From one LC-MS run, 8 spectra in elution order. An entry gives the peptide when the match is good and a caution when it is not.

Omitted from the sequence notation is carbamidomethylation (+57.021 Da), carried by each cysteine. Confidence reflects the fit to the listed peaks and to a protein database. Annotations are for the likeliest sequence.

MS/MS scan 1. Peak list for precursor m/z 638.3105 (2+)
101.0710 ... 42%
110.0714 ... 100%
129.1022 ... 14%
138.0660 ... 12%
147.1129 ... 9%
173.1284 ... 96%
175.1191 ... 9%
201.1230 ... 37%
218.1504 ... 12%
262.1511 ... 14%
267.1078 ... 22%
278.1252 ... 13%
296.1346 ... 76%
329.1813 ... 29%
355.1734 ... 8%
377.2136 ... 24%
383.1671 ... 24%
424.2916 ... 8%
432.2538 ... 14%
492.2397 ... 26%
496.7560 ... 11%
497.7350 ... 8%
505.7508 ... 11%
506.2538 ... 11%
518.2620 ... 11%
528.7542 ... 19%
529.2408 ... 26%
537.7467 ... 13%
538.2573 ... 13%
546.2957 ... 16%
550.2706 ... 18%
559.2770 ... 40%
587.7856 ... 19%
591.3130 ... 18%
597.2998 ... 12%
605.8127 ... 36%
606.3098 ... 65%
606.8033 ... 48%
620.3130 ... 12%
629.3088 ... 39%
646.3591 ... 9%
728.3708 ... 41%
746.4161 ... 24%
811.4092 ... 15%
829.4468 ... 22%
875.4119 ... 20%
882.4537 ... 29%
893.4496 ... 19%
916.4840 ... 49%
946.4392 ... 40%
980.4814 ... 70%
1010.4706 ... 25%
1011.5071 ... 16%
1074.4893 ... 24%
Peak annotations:
immonium H 110.0714
a2 173.1284
prec-CH4SO++ 13C 606.3098
immonium Q 101.0710
y6 728.3708
y8 946.4392
prec-NH3++ 629.3088
b2 201.1230
prec-CH4SO++ 605.8127
b3 329.1813
y4 492.2397
b5-H2O 529.2408
y3 377.2136
y9 1074.4893
y7 875.4119
y9-H2O++ 528.7542
y5 591.3130
y7-CH4SO 811.4092
y9++ 537.7467
b6-CH4SO 620.3130
y9-CH4SO++ 13C 506.2538
y9-CH4SO++ 505.7508
y1 175.1191
Call: TVQAM[+15.9949]HVDTTR isolated at M+1, probability 99%
Explained intensity: 52% | Order taken from the database: T1-V2
Probably co-isolated: TGHSM[+15.9949]TVNAVSR (2+, m/z 638.31): y2 262.1511, b3 296.1346, b4 383.1671, y4 432.2538, y5 546.2957, y7 746.4161, y8 893.4496, y9 980.4814

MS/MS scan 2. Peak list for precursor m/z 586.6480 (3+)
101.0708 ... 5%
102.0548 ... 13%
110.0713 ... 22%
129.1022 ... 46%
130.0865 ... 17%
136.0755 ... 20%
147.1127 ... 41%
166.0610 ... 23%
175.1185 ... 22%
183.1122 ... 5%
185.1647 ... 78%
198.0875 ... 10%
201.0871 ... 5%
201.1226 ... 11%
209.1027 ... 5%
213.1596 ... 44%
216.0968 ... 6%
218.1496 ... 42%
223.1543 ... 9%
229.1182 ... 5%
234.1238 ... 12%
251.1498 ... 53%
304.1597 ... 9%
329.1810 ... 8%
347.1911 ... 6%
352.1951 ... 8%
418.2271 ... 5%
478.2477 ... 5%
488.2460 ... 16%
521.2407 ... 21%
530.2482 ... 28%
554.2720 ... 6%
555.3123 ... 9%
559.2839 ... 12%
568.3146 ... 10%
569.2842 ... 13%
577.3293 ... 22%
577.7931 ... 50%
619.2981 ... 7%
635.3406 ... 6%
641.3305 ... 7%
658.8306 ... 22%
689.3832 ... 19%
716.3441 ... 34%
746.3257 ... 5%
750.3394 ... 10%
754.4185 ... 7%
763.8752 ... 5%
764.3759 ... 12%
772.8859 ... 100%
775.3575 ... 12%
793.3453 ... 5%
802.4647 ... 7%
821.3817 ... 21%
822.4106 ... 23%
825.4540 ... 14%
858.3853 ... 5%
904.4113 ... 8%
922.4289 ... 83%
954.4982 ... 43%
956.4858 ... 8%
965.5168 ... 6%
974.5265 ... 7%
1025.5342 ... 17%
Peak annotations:
y14++ 772.8859
a2 185.1647
b2 213.1596
y13++ 716.3441
y12++ 658.8306
y1 175.1185
y4 488.2460
immonium E 102.0548
y5 559.2839
y14-NH3++ 764.3759
y2 304.1597
int(EKA) 329.1810
b12++ 635.3406
y14-H2O++ 763.8752
Call: IVIDGRDATEKAPSER isolated at M+1, probability 99%
Explained intensity: 31% | Order taken from the database: I1-V2, G5-K11, P13-S14

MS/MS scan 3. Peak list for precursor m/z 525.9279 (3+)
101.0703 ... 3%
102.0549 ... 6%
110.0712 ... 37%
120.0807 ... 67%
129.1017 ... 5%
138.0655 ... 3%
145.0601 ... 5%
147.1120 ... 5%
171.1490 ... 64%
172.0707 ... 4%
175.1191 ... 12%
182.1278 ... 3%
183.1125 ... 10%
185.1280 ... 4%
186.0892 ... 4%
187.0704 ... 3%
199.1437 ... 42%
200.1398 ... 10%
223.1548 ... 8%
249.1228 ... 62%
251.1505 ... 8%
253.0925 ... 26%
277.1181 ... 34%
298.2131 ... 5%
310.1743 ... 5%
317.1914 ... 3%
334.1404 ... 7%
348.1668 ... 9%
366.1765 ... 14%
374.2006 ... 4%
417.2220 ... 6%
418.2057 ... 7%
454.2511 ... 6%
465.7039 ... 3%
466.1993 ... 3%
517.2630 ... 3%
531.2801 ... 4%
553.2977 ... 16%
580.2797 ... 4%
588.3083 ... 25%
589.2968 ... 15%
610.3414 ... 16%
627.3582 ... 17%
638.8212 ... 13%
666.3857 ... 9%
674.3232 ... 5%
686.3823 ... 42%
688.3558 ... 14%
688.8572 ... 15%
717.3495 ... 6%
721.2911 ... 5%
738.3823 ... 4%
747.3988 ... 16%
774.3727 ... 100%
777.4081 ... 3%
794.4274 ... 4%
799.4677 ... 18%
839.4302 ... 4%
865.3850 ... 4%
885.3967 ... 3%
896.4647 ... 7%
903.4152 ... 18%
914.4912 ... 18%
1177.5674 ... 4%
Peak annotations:
immonium H 110.0712
y6 627.3582
y1 175.1191
a2 200.1398
y9 896.4647
y4 417.2220
y14++ 674.3232
y8 839.4302
y10++ 517.2630
b10-H2O++ 465.7039
b10-NH3++ 466.1993
a1 101.0703
Call: QVAADGHGPDPLANGR isolated at M+1, probability 75%

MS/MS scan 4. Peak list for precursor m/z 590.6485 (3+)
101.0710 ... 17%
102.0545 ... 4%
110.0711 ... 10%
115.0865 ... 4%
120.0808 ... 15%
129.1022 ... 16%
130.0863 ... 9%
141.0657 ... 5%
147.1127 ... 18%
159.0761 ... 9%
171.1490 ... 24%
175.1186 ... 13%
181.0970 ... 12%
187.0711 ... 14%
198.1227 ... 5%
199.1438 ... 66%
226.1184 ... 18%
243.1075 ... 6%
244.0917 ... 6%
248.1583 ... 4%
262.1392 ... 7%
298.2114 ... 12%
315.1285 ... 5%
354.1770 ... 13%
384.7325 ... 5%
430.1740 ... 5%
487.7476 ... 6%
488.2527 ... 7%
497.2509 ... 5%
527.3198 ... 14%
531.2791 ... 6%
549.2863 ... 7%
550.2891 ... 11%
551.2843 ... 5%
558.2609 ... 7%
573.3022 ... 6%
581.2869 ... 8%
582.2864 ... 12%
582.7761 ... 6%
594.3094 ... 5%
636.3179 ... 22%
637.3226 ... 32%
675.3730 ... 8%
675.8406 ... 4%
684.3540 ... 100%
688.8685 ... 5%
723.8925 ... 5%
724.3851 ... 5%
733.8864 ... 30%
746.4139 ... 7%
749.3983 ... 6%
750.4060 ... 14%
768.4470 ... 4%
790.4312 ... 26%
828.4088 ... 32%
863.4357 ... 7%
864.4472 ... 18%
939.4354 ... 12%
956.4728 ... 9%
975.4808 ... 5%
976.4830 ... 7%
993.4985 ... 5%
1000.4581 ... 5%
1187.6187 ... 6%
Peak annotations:
y1 147.1127
immonium Q 101.0710
y1-H2O 129.1022
immonium F 120.0808
immonium H 110.0711
y1-NH3 130.0863
y8++ 384.7325
y14++ 723.8925
b9 1000.4581
Call: SSFAQADRHPAAPTALK isolated at M+2, probability 60%

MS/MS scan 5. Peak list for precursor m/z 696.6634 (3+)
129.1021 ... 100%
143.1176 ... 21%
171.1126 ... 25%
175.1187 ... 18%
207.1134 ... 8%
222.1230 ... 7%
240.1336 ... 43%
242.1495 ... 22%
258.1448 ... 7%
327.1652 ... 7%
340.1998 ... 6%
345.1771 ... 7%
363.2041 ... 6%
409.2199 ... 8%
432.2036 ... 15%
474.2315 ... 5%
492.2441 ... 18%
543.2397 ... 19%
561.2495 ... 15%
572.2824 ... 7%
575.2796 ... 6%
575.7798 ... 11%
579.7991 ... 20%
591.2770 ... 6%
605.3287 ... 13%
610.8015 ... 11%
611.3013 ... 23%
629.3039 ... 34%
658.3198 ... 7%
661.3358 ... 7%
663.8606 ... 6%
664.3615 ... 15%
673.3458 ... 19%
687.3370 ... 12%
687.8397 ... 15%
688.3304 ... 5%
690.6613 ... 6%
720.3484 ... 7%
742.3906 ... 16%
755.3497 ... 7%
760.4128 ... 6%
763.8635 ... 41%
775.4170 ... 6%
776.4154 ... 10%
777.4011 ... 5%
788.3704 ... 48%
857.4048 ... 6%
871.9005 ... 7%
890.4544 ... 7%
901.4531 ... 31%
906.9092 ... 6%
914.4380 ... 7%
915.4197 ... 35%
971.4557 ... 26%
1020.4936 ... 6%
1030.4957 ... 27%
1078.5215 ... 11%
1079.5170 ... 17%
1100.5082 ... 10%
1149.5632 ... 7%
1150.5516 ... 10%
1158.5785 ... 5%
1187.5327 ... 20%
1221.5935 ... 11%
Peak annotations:
b2-H2O 240.1336
y14++ 763.8635
y17++ 915.4197
y5 629.3039
y9 971.4557
y11 1187.5327
b5-H2O 543.2397
y1 175.1187
y6 742.3906
b5 561.2495
y10 1100.5082
y3 409.2199
b2 258.1448
b3 345.1771
y14-NH3++ 755.3497
y4 572.2824
y16++ 871.9005
b3-H2O 327.1652
y12++ 658.3198
y8 914.4380
int(PNK) 340.1998
y17-NH3++ 906.9092
Call: EKSTDPNKSEGGDLGYFSR isolated at M+1, probability 99%
Explained intensity: 36% | Order taken from the database: E1-K2, T4-D5, P6-N7, G12-D13, F17-S18

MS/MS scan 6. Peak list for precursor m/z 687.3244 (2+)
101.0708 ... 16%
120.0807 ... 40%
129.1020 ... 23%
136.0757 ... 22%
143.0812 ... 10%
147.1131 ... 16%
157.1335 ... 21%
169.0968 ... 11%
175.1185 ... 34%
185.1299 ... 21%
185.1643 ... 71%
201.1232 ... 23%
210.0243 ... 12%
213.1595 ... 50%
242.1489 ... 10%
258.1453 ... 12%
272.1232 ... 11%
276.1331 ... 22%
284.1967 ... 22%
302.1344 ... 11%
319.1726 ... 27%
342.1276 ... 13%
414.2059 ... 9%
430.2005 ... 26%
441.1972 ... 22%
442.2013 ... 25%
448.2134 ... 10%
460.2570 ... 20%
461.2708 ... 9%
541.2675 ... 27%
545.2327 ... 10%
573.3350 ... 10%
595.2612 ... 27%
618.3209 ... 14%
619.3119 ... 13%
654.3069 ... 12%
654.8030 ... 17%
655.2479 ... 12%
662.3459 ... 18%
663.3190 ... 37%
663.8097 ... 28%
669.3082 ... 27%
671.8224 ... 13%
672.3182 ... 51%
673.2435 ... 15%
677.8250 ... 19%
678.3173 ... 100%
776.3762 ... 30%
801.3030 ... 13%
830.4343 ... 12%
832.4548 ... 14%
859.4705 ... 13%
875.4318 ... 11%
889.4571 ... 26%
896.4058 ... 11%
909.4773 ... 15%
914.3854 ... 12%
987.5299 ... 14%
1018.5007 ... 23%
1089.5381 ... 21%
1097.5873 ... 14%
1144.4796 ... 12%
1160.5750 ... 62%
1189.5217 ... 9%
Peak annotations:
prec-H2O++ 678.3173
immonium F 120.0807
y1 175.1185
y10++ 595.2612
y3 319.1726
b2 185.1299
a2 157.1335
b4 460.2570
immonium Q 101.0708
y6 673.2435
y7 801.3030
y8 914.3854
y6-H2O 655.2479
b5 573.3350
y10 1189.5217
Call: ALFQIQSNEGSR plus an aluminium ion in place of three protons (+23.958 Da), site not determined, probability 90%

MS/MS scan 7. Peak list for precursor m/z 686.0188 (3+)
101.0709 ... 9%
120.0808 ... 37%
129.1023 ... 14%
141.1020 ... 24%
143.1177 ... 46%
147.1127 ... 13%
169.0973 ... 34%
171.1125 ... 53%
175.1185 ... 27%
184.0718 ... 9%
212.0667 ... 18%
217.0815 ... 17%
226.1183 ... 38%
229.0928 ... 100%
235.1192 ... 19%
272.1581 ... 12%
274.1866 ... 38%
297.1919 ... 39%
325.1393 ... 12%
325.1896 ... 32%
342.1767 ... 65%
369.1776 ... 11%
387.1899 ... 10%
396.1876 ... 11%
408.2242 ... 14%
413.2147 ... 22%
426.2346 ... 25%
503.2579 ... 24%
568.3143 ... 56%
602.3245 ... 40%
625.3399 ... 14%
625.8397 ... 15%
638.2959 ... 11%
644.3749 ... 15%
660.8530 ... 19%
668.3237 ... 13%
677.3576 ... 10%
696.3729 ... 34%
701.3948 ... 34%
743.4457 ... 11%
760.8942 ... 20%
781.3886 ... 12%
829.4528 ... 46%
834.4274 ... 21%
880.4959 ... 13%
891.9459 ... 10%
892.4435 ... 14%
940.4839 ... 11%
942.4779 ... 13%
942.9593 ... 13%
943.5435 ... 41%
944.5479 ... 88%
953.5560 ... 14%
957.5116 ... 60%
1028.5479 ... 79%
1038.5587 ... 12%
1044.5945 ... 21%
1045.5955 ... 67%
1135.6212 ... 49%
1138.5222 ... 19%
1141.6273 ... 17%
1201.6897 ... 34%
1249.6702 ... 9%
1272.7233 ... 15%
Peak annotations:
y10++ 568.3143
b2 171.1125
y10 1135.6212
a2 143.1177
immonium F 120.0808
y13++ 696.3729
y1 175.1185
y15++ 834.4274
y14++ 760.8942
y12++ 660.8530
y5 644.3749
y11++ 13C 625.8397
y11++ 625.3399
y16++ 13C 892.4435
y17++ 942.4779
y7 880.4959
y9 1038.5587
b3 272.1581
y6 743.4457
b4-H2O 369.1776
y16++ 891.9459
b4 387.1899
immonium Q 101.0709
y11 1249.6702
Call: VATDFEAANPGTHVEIVQR isolated at M+2, probability 99%
Explained intensity: 30% | Order taken from the database: V1-A2, G11-T12, E15-Q18

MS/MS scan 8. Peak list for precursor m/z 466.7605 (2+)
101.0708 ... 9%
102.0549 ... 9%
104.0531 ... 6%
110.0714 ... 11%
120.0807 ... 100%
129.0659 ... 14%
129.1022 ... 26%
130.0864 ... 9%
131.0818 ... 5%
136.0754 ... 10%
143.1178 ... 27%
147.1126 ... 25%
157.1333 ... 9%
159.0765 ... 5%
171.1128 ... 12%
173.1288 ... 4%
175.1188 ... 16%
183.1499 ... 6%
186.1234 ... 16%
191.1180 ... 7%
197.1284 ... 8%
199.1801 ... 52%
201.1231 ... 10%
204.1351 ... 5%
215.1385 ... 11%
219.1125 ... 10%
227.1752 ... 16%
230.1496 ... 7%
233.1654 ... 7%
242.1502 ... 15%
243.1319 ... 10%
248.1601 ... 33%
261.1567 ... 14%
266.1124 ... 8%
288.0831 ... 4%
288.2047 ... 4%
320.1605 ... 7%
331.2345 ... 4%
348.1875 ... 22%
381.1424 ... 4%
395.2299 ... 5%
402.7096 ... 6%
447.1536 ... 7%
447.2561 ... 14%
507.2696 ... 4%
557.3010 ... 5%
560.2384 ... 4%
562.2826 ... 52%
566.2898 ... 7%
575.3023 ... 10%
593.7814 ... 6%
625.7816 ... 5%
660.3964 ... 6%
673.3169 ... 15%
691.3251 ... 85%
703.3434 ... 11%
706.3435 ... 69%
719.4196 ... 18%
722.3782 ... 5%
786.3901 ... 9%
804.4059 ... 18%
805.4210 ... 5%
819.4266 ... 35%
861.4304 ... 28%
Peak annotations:
y6 706.3435
a2 199.1801
y7 819.4266
y1-H2O 129.1022
y1 147.1126
b2 227.1752
b6 673.3169
y5 575.3023
immonium E 102.0549
y1-NH3 130.0864
int(MEDA) 447.1536
immonium M 104.0531
y3 331.2345
Call: ILMEDALK, probability 99%
Error: +1.7 ppm | Explained intensity: 28% | Order taken from the database: E4-D5

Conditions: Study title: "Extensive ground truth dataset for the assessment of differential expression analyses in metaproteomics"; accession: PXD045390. FASP (pure cultures, matrix 1) or S-Trap (matrices 2, 3) lysis and tryptic digestion, C18 desalting; peptides mixed at defined ratios; 1 µg on 75 cm C18 nanoLC, 140 min gradient, Orbitrap Exploris 480 DDA top15. Digested with trypsin. Note that the data were acquired on Orbitrap Exploris 480 with HCD fragmentation.